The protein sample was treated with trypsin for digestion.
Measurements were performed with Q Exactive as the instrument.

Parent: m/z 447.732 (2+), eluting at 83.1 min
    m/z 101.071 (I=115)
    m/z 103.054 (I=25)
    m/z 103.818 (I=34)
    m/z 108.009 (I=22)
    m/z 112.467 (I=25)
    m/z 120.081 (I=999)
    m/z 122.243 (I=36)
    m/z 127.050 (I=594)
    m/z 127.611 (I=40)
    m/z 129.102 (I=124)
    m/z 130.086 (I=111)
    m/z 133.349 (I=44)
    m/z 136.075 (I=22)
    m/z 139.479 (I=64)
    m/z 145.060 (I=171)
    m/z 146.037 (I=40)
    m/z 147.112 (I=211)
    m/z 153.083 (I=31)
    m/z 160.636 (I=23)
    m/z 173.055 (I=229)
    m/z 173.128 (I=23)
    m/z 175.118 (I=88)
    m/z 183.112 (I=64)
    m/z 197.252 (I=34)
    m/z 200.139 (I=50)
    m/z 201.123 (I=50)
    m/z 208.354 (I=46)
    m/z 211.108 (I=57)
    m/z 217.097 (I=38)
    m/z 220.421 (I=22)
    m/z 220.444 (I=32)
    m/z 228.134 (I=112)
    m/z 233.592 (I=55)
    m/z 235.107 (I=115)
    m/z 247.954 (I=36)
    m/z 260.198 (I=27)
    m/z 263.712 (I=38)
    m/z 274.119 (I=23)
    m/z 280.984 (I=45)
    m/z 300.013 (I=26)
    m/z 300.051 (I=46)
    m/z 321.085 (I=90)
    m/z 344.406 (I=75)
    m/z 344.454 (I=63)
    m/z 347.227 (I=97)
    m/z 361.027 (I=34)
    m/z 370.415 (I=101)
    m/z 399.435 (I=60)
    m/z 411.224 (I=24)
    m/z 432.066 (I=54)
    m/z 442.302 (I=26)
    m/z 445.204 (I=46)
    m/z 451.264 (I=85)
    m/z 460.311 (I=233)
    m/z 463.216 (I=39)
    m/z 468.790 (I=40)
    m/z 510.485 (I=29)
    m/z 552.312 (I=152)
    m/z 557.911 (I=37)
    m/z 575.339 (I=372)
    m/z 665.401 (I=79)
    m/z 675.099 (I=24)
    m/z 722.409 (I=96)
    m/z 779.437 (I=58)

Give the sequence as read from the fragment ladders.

A precursor at m/z 447.732 with charge 2+ means a neutral mass of 893.449 Da.

For the y series, read from the C-terminus and start from water plus a proton (19.018):
y1 147.112: +128.094 = K
y2 260.198: +113.086 = L/I
y3 347.227: +87.029 = S
y4 460.311: +113.084 = L/I
y5 575.339: +115.028 = D
y6 722.409: +147.070 = F
Subtract the last y ion from the whole peptide (MH+): 172.05 = a gap that fits D + G (order open)

Partial sequence: [gap 172.05]FDLSLK. Leu and Ile weigh the same, so both are written L.

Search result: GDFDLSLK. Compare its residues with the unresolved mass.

172.05: GD, 172.048 by calculation
Whole peptide: calculated 893.449 Da, measured 893.449.

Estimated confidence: 99%
Ion assignments:
147.112: y1
260.198: y2
347.227: y3
460.311: y4
575.339: y5
722.409: y6
173.055: b2
129.102: y1-18
130.086: y1-17
442.302: y4-18
145.060: a2
173.128: internal LS-28
183.112: internal LS-18
201.123: internal LS
463.216: internal FDLS
120.081: immonium F